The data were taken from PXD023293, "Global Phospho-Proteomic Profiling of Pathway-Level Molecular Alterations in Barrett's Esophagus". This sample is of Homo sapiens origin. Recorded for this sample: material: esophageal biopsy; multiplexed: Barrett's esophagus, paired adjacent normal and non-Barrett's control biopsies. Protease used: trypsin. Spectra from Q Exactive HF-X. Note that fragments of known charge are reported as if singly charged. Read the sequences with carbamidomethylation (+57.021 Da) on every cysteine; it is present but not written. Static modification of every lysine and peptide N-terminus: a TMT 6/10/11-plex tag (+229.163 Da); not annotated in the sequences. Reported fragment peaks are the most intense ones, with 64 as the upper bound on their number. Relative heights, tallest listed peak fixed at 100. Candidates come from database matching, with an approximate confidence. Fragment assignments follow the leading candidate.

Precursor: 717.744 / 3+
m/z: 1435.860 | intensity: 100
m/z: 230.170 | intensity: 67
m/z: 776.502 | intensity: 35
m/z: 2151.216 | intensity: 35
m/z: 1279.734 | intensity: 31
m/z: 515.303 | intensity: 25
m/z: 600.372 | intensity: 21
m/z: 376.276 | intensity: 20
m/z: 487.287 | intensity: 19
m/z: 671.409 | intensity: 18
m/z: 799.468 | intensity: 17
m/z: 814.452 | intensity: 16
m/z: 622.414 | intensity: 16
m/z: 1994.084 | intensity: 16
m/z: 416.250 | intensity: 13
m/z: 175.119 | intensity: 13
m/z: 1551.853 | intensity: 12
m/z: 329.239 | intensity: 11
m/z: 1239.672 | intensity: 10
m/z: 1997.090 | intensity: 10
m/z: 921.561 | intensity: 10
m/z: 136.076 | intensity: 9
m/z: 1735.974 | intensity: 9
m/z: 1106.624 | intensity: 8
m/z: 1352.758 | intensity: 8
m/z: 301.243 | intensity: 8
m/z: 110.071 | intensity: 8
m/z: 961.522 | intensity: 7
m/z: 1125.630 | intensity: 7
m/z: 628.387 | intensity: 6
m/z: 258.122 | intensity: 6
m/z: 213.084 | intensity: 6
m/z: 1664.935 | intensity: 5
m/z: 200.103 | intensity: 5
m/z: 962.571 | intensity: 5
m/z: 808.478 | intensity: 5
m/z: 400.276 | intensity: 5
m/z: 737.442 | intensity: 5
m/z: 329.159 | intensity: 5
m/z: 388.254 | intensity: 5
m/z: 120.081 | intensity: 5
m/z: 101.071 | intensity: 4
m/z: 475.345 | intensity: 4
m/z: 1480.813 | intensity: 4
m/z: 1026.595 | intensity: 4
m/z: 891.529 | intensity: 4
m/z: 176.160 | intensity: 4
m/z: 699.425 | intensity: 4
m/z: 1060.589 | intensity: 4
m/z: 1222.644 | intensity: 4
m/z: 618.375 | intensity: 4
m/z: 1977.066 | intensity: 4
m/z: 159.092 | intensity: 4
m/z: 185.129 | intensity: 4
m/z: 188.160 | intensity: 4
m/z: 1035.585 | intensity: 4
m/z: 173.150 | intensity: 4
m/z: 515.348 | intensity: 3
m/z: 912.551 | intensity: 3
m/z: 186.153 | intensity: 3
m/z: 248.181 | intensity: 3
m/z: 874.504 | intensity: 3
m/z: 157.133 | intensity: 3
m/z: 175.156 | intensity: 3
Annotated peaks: imm Q 101.071, imm Y 136.076, imm W 159.092, y1 175.119, intact tag 230.170, a1 388.254, b1 416.250, b2 487.287, y2-NH3 515.348, b3 600.372, b4 671.409, y4 776.502, b5 799.468, y5-NH3 874.504, y5 891.529, b6 912.551, y6 962.571, b7 1026.595, y7 1125.630, y8-NH3 1222.644, y8 1239.672, y9 1352.758, y10 1480.813, y11 1551.853, y12 1664.935, y13 1735.974, precursor 2151.216
Suggested sequence: WAIAQLNYADMLKR
Conf.: almost certain
Alternatives: none
Modifications: only the fixed ones
Elemental formula: C93[13C]8H161N23[15N]2O24S
Monoisotopic mass: 2150.2076 Da
Matched intensity: 47%
Bonds covered: 11 of 13
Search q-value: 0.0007
Observed mass: 2150.210 Da
Order taken from the database: M11-K13